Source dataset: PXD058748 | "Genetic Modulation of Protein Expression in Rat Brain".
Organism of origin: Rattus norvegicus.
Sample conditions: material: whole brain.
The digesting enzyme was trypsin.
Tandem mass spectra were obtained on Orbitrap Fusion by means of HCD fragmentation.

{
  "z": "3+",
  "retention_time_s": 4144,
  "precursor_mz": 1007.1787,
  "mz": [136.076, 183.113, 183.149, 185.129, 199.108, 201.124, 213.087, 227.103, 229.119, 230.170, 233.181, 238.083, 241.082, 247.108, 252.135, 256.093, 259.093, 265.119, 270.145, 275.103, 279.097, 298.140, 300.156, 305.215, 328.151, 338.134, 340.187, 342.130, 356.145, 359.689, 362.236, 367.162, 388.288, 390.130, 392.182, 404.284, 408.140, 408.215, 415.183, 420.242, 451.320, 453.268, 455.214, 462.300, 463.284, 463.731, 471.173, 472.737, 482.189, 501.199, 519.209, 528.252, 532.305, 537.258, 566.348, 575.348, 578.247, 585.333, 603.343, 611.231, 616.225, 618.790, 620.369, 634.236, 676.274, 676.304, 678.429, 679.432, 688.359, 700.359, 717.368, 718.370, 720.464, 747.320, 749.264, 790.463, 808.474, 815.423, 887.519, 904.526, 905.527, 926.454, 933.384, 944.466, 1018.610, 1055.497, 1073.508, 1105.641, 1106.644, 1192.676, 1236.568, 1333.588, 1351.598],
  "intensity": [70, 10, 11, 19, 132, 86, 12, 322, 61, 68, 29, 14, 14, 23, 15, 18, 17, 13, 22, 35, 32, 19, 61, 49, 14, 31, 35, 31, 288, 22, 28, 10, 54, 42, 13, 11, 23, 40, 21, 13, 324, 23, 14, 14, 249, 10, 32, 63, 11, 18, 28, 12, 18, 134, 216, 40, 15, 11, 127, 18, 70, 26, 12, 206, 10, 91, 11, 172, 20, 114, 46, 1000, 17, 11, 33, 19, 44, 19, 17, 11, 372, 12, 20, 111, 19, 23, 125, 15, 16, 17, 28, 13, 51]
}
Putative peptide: [TMTpro]-GM[Oxidation]SADPEEYDLADLSSLPEIDK[TMTpro]
How sure: 0.90
Other contenders: -
PTMs: a TMTpro tag on the N-terminus, oxidation on M2 and a TMTpro tag on K22 | Error: +8.8 ppm | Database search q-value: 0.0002 | Protein match: NADPH--cytochrome P450 reductase (Por, P00388) | Residues: 109-130 | Organism: Rattus norvegicus | Measured neutral mass: 3018.514 Da | Stretches of unproven order: M2-L14
Annotation:
451.320,y1
566.348,y2
679.432,y3
808.474,y4
905.527,y5
453.268,y5²⁺
1018.610,y6
1105.641,y7
1192.676,y8
362.236,b1
790.463,y4-H2O
887.519,y5-H2O
532.305,b3-CH4SO
603.343,b4-CH4SO
718.370,b5-CH4SO
815.423,b6-CH4SO
944.466,b7-CH4SO
1073.508,b8-CH4SO
1236.568,b9-CH4SO
1351.598,b10-CH4SO
300.156,int. DLA
338.134,int. PEE-H2O
340.187,int. LPE
342.130,int. DPE
356.145,int. PEE
390.130,int. EYD-H2O
392.182,int. YDL
408.140,int. EYD
415.183,int. DLAD
455.214,int. PEID
471.173,int. DPEE
519.209,int. PEEY
634.236,int. PEEYD
747.320,int. PEEYDL
136.076,immonium Y
305.215,cleaved tag
1106.644,y7 M+1